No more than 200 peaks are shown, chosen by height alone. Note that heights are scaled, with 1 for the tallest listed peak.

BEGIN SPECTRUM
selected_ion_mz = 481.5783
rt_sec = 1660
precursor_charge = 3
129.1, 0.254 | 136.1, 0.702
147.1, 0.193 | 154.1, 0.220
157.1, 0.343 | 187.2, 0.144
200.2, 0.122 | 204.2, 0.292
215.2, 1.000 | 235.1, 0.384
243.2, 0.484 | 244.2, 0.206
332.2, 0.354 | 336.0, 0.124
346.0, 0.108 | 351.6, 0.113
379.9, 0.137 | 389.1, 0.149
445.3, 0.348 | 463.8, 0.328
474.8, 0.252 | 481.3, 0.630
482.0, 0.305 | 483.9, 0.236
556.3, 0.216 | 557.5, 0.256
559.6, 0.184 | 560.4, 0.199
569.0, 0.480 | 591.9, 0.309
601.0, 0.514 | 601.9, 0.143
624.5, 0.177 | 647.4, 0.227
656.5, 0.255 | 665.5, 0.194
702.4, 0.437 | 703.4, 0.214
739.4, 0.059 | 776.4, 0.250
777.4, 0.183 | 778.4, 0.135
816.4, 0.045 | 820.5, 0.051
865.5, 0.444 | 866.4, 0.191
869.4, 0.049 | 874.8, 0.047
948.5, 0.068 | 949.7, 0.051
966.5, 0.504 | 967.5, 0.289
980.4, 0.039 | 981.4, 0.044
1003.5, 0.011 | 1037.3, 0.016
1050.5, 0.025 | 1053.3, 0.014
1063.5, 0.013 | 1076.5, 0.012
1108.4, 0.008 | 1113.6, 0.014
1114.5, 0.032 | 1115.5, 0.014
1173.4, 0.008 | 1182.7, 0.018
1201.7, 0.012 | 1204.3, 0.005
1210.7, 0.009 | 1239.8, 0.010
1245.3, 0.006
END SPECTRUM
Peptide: LESM[Oxidation]TYEQLK[Carbamidomethyl]K
Confidence: 0.65
Other possibilities: LESM[Oxidation]TYEQLKK[Carbamidomethyl], 0.05
Positional isomers that this scan does not fully resolve.
Neutral mass: 1441.713 Da
Peak assignments under the best match: 215.2 a2 | 136.1 imm(Y) | 601.0 y9^2 | 966.5 y7 | 243.2 b2 | 865.5 y6 | 702.4 y5 | 235.1 y5^3 | 332.2 y2 | 445.3 y3 | 591.9 y9-H2O^2 | 967.5 y7+i | 557.5 y8^2 | 656.5 y10-H2O^2 | 129.1 y1-H2O | 474.8 y7-H2O^2 | 483.9 y7^2 | 556.3 b9^2 or y4-NH3 | 703.4 y5+i | 665.5 y10^2 | 147.1 y1 | 866.4 y6+i | 351.6 y5^2 | 948.5 y7-H2O | 949.7 y7-H2O+i | 981.4 b8-NH3 | 980.4 b8-H2O | 1113.6 y8

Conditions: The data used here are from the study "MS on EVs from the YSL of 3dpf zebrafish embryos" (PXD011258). Source species: Danio rerio. Conditions of this sample: material: extracellular vesicles. Enzyme used for proteolysis: trypsin. Measured on LTQ Orbitrap (HCD). Fragment masses are of low resolution, good to about 0.5 m/z.